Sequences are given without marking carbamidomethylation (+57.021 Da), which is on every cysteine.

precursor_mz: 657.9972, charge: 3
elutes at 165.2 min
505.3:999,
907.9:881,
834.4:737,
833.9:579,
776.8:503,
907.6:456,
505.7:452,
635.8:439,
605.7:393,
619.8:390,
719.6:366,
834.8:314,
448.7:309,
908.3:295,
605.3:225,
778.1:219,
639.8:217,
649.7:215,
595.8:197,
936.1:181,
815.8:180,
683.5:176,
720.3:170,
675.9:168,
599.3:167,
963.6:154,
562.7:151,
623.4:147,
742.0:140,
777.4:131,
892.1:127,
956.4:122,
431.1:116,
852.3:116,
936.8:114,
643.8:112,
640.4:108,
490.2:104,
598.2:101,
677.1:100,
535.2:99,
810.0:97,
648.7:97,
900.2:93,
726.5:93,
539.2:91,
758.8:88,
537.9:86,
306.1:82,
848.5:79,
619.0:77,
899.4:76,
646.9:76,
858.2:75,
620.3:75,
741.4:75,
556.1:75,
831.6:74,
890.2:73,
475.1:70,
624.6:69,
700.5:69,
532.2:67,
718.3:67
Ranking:
1) TGFNDSLLDIRYSLSDR (confidence 99%)
PTMs: none
Molecular formula: C85H134N24O30
Monoisotopic mass: 1970.9698 Da
Bond coverage: 11 of 16
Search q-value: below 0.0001
Fragment assignments: 490.2 y(4); 448.7 y(7)(2+); 505.3 y(8)(2+); 562.7 y(9)(2+); 675.9 y(11)(2+); 719.6 y(12)(2+); 776.8 y(13)(2+); 833.9 y(14)(2+); 907.9 y(15)(2+); 605.7 y(15)(3+); 936.1 y(16)(2+); 306.1 b(3); 535.2 b(5); 848.5 b(8); 963.6 b(9); 742.0 b(13)(2+); 899.4 b(16)(2+); 718.3 b(7)-NH3

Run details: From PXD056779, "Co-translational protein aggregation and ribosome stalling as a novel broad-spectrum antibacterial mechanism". In terms of species, the sample is from Escherichia coli. The protease used was trypsin. Spectra from LTQ Orbitrap Elite. Fragment tolerance: 0.5 m/z.